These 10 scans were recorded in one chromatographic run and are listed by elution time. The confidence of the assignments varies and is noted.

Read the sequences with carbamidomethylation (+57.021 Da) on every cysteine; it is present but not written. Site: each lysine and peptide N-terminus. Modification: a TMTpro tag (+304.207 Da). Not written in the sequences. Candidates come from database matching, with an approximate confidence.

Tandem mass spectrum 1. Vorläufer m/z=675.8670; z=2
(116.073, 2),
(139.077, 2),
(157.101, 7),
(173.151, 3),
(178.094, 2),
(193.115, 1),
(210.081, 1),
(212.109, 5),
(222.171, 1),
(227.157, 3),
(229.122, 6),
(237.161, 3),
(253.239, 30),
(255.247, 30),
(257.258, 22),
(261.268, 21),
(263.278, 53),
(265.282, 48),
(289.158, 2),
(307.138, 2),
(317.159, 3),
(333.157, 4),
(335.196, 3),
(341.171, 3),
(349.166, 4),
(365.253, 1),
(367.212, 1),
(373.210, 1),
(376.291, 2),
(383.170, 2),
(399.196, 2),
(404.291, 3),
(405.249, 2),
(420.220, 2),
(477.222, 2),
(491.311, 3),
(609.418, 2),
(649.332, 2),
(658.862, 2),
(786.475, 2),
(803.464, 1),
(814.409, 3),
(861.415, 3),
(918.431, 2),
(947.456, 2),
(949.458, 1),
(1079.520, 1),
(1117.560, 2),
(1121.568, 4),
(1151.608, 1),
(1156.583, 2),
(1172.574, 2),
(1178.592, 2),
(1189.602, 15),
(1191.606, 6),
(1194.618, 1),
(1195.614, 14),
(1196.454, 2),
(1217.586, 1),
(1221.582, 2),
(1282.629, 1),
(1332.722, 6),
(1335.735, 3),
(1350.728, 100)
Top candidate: VSPNTQSGTR
Reliability: highly likely, 90%
Could also be: none close
Chemical formula: C49[13C]7H96N16[15N]2O20
Error: -2.2 ppm
Matched intensity: 24%
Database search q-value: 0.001
Identified fragments: 376.291 = a1, 420.220 = y4, 491.311 = b2, 649.332 = y6, 803.464 = b5, 947.456 = y9, 1350.728 = precursor

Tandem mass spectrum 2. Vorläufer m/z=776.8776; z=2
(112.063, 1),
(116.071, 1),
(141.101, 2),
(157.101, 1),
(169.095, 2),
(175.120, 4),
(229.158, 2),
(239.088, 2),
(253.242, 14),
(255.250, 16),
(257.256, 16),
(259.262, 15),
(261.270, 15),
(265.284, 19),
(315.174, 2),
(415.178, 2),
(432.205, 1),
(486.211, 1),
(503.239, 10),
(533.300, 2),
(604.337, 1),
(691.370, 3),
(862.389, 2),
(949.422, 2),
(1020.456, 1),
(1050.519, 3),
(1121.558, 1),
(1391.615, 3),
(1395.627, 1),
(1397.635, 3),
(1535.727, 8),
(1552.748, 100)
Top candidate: NNASPFDAPCR
Reliability: highly likely, 90%
Could also be: none close
Chemical formula: C59[13C]7H102N18[15N]2O21S
Error: -1.2 ppm
Matched intensity: 52%
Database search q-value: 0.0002
Source protein: Transmembrane 9 superfamily member (Tm9sf1, G3HDD7)
Residues: 436-446
Organism: Cricetulus griseus
Identified fragments: 175.120 = y1, 415.178 = y3-NH3, 432.205 = y3, 486.211 = y4-NH3, 503.239 = y4, 533.300 = b2, 604.337 = b3, 691.370 = b4, 862.389 = y7, 949.422 = y8, 1020.456 = y9, 1050.519 = b7, 1121.558 = b8, 1552.748 = precursor

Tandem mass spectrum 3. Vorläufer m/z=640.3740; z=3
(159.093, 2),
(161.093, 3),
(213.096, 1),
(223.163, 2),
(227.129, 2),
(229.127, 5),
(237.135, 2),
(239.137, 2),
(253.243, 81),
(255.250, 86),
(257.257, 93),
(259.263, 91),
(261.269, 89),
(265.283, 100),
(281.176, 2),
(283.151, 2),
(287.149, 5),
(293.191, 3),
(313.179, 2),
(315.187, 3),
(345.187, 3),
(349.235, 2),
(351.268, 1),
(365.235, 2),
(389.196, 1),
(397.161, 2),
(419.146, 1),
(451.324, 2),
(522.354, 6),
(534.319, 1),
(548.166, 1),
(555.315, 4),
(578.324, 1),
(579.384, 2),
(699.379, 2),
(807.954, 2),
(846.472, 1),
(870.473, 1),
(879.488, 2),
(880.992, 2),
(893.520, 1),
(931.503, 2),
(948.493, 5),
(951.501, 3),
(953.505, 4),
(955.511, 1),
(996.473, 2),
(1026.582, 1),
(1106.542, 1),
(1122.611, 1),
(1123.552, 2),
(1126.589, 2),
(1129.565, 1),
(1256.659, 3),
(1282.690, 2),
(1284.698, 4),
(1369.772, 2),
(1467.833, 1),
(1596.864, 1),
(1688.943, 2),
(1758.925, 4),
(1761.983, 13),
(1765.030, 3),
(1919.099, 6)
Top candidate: KCEEEIAK
Reliability: highly likely, 90%
Could also be: none close
Chemical formula: C65[13C]21H146N14[15N]6O25S
Error: -0.7 ppm
Matched intensity: 2%
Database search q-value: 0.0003
Identified fragments: 522.354 = y2, 699.379 = b6++, 893.520 = y5, 1026.582 = b3, 1919.099 = precursor

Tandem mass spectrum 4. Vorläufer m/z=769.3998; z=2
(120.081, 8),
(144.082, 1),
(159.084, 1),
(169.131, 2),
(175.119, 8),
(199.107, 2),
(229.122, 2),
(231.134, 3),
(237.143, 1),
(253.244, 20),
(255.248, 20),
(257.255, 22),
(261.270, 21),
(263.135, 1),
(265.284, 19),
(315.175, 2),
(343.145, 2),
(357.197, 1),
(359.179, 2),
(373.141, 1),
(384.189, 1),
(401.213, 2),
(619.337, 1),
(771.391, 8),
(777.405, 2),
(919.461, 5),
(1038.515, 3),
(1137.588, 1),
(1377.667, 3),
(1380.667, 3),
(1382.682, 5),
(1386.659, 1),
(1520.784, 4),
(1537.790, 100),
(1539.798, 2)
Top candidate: AQDASFNVPER
Reliability: highly likely, 90%
Could also be: none close
Chemical formula: C60[13C]7H105N17[15N]2O22
Error: -0.4 ppm
Matched intensity: 47%
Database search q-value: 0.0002
Identified fragments: 120.081 = immonium F, 175.119 = y1, 384.189 = y3-NH3, 401.213 = y3, 619.337 = b3, 777.405 = b5, 919.461 = y8, 1038.515 = b7, 1137.588 = b8, 1537.790 = precursor

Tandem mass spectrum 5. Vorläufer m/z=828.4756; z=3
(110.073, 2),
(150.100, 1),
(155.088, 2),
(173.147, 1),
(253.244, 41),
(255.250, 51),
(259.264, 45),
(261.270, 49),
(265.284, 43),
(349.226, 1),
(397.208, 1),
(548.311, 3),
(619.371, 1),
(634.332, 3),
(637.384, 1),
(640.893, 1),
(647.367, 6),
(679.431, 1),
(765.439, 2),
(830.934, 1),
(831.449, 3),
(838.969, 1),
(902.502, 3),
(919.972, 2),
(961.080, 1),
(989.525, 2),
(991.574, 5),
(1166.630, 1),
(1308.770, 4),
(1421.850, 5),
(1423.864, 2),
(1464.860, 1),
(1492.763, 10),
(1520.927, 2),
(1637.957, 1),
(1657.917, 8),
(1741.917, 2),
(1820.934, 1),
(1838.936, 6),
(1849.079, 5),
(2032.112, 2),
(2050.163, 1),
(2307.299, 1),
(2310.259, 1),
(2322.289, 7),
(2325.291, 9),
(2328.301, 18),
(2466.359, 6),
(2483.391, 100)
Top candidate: EEAPEVTKPSQVEK
Reliability: highly likely, 90%
Could also be: none close
Chemical formula: C91[13C]21H186N20[15N]6O35
Error: -2.0 ppm
Matched intensity: 3%
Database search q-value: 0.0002
Identified fragments: 634.332 = b3, 679.431 = y3, 838.969 = b10++, 991.574 = y6, 1423.864 = y7, 2050.163 = y13
Probable co-eluting peptide: ENVPPGPEVCISHQEGK [z=3] - 637.384 = y3, 647.367 = b3, 765.439 = y4, 902.502 = y5, 989.525 = y6, 1838.936 = y14

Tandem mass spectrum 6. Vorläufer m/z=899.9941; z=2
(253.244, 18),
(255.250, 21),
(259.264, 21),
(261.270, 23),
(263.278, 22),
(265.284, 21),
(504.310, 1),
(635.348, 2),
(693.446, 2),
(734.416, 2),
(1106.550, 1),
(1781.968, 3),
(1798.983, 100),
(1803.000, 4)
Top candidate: AQMVQEDLEK
Reliability: highly likely, 90%
Could also be: none close
Chemical formula: C65[13C]14H133N15[15N]4O25S
Error: -3.1 ppm
Matched intensity: 45%
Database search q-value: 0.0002
Identified fragments: 504.310 = b2, 635.348 = b3, 693.446 = y3, 734.416 = b4, 1106.550 = b7, 1798.983 = precursor

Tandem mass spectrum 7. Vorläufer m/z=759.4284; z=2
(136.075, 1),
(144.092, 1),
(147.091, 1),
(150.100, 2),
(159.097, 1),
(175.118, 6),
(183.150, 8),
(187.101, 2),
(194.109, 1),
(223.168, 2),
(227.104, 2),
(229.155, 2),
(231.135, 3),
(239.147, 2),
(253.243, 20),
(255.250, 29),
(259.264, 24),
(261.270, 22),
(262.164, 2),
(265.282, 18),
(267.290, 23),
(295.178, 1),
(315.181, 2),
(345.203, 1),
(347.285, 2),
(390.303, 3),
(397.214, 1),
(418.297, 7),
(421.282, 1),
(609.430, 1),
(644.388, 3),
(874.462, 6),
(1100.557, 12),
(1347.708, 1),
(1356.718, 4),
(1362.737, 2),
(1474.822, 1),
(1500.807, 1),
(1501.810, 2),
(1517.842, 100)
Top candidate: LPEPIVSTDSR
Reliability: highly likely, 90%
Could also be: none close
Chemical formula: C60[13C]7H113N15[15N]2O22
Error: +0.1 ppm
Matched intensity: 42%
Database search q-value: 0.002
Identified fragments: 175.118 = y1, 390.303 = a1, 418.297 = b1, 644.388 = b3, 874.462 = y8, 1100.557 = y10, 1517.842 = precursor

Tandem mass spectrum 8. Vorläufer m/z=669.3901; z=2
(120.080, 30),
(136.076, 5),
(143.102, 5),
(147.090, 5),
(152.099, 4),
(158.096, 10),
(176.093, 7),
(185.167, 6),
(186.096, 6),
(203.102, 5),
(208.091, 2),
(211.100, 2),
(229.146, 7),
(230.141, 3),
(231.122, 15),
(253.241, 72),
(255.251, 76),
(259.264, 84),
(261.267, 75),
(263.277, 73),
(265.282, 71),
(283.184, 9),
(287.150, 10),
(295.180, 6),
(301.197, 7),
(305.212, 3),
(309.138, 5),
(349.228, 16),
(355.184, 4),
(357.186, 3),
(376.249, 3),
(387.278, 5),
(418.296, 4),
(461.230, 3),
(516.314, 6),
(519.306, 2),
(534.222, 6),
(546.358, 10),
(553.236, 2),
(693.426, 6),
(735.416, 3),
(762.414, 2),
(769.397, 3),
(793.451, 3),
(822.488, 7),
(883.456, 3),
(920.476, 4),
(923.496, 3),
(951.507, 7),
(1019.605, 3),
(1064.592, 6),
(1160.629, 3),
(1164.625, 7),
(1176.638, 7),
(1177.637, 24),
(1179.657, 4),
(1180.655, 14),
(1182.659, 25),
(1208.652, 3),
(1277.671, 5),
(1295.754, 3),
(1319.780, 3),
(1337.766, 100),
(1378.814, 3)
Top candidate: LQFEELVR
Reliability: highly likely, 90%
Could also be: none close
Chemical formula: C55[13C]7H101N13[15N]2O17
Error: -1.4 ppm
Matched intensity: 20%
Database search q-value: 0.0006
Source protein: Pyruvate kinase (H671_4g13041, A0A098KXC0)
Residues: 526-533
Organism: Cricetulus griseus
Identified fragments: 120.080 = immonium F, 305.212 = cleaved tag, 387.278 = y3, 418.296 = b1, 516.314 = y4, 546.358 = b2, 693.426 = b3, 920.476 = y7, 951.507 = b5, 1064.592 = b6, 1337.766 = precursor

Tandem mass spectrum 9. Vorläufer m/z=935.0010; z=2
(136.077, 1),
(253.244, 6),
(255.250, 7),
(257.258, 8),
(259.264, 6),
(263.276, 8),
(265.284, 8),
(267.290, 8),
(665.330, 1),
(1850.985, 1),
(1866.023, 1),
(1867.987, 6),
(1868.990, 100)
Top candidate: GSDALTLLEYPETR
Reliability: about even, 60%
Could also be: none close
Identified fragments: 136.077 = immonium Y, 665.330 = y5, 1868.990 = precursor

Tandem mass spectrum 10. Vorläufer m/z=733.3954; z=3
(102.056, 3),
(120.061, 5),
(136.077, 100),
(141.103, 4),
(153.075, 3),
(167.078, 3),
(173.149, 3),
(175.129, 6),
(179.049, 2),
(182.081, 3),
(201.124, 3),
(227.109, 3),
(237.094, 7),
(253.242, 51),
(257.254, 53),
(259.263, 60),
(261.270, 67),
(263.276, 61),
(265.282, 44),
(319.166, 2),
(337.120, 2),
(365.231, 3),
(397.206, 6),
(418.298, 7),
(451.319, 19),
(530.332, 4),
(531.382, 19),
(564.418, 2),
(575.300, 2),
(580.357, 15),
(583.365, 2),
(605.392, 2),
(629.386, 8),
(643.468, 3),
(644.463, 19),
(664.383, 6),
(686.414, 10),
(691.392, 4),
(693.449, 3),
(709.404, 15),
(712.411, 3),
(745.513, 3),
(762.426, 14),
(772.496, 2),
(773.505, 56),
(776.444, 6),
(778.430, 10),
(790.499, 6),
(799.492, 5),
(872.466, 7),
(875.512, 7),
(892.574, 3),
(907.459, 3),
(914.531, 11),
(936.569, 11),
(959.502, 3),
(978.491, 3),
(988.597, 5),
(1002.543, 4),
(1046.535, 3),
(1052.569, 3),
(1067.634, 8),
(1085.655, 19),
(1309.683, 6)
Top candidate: LLLEYTDSSYEEK
Reliability: almost certain, 99%
Could also be: none close
Chemical formula: C87[13C]14H158N16[15N]4O33
Error: -0.3 ppm
Matched intensity: 34%
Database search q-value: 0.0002
Identified fragments: 102.056 = immonium E, 136.077 = immonium Y, 418.298 = b1, 451.319 = y1, 531.382 = b2, 580.357 = y2, 644.463 = b3, 691.392 = y3-H2O, 709.404 = y3, 745.513 = a4, 773.505 = b4, 872.466 = y4, 936.569 = b5, 959.502 = y5, 1046.535 = y6

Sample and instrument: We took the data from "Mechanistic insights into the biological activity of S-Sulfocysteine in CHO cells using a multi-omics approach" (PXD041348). Taxon: Cricetulus griseus. Recorded for this sample: run type: fraction series; strain: CHO-K1 GS; material: cells; extract: tryptic peptides, high pH reversed-phase fraction; fraction: fraction 2. Protein digestion was performed with trypsin. Measured on timsTOF Pro.